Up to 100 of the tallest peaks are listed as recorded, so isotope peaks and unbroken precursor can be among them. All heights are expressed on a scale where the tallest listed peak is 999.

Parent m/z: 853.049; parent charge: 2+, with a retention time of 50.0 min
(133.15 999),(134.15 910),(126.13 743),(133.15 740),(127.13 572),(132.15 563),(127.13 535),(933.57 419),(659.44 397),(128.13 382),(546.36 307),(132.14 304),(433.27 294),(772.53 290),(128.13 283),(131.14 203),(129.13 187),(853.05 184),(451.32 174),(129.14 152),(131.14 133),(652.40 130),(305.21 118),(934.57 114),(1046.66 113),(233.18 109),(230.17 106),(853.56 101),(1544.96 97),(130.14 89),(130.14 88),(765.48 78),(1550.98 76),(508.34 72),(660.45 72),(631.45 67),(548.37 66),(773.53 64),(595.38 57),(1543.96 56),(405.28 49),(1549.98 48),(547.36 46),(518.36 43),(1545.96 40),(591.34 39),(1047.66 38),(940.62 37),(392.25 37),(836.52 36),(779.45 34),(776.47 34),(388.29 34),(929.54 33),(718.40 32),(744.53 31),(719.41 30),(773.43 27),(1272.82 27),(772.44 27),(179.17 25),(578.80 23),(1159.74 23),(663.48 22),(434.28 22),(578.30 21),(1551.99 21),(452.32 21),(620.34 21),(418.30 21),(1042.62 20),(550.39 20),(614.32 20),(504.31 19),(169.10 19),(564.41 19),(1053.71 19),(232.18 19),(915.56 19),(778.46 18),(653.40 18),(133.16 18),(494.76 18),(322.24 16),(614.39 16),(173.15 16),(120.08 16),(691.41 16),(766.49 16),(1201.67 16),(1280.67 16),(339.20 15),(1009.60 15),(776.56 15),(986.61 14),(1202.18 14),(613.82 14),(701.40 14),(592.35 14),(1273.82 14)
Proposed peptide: (tmtpro)-QLILPALGSGK(tmtpro) (99%)
Chemical formula: C66[13C]14H139N15[15N]4O20; Calculated mass: 1704.0795 Da; Protein's organism: Homo sapiens; Measured neutral mass: 1704.083 Da; Order not fixed by the main ion series: none
Peak annotations:
ion	m/z
y1+	451.32
y2+	508.34
y3+	595.38
y4+	652.40
y5+	765.48
y6+	836.52
y7+	933.57
y8+	1046.66
y9+	1159.74
y10+	1272.82
b1+	433.27
b2+	546.36
b3+	659.44
b4+	772.53
b6+	940.62
b7+	1053.71
y7-H2O+	915.56
a1+	405.28
a2+	518.36
a3+	631.45
a4+	744.53
prec++	853.05
int. PA	169.10
int. PALG	339.20
cleaved tag	305.21
tag reporter	126.13
tag reporter	127.13
tag reporter	127.13
tag reporter	128.13
tag reporter	128.13
tag reporter	129.13
tag reporter	129.14
tag reporter	130.14
tag reporter	130.14
tag reporter	131.14
tag reporter	131.14
tag reporter	132.14
tag reporter	132.15
tag reporter	133.15
tag reporter	133.15
tag reporter	133.16
tag reporter	134.15
b1+ M+1	434.28
y1+ M+1	452.32
b2+ M+1	547.36
y4+ M+1	653.40
b3+ M+1	660.45
y5+ M+1	766.49
b4+ M+1	773.53
prec++ M+1	853.56
y7+ M+1	934.57
y8+ M+1	1047.66
y10+ M+1	1273.82

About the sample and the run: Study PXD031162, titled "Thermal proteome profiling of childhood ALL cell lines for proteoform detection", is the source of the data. Sample species: Homo sapiens. Conditions of this sample: material: cells; health: childhood B cell precursor acute lymphoblastic leukemia; extract: soluble protein after heat treatment; fraction: 56. The protease used was trypsin. Precursors were fragmented using HCD; instrument: Q Exactive HF.